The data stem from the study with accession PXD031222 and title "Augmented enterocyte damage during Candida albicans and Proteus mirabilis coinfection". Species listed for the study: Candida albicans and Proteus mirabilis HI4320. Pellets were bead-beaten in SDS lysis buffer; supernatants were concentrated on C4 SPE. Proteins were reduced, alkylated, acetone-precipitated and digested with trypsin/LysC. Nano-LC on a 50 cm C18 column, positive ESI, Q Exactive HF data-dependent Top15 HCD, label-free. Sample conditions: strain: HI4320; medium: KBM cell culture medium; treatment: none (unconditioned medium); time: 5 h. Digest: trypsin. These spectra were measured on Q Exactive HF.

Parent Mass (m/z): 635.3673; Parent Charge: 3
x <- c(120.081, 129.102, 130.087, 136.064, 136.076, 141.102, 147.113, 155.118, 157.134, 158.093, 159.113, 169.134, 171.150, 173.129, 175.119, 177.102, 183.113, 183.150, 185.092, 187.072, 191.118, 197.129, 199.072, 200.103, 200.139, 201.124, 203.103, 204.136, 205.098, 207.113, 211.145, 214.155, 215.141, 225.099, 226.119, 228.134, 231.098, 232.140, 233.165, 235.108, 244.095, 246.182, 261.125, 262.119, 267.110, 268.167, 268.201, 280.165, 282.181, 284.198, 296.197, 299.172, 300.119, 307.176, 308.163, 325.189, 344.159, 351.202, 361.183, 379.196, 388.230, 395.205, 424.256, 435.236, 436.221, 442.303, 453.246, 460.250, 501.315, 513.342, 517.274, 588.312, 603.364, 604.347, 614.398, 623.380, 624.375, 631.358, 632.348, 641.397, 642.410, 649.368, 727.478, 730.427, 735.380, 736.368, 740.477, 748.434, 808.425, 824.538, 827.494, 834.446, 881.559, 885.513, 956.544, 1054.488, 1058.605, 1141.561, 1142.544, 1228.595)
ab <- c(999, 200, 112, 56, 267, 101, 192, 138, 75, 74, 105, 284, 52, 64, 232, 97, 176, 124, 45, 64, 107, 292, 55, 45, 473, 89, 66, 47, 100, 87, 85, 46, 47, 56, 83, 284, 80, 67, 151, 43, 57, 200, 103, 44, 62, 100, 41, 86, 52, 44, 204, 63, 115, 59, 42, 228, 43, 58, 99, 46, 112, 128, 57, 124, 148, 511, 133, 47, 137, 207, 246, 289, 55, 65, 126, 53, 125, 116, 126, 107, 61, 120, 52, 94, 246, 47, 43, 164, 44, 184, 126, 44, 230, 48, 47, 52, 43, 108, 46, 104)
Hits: {"QPVQPVVVTESVQAPVVK": 0.99}
Molecular formula: C86H146N22O26
Calculated mass: 1903.0779 Da
Bond coverage: 14 of 17
Order not shown by the fragments: Q1-P2, P5-V6, V8-T9
Fragment annotation:
129.102: y1-H2O
130.087: y1-NH3
147.113: y1
173.129: y3^2+
226.119: b2
246.182: y2
268.167: int. APV
296.197: int. PVV
299.172: int. VQA
307.176: b3-H2O
308.163: b3-NH3
325.189: b3
424.256: int. VQPV
435.236: b4-H2O
436.221: b4-NH3
442.303: y4
453.246: b4
513.342: y5
624.375: y6-NH3
631.358: b6-H2O
632.348: b6-NH3
641.397: y6
649.368: b6
730.427: b7-H2O
740.477: y7
748.434: b7
827.494: y8
956.544: y9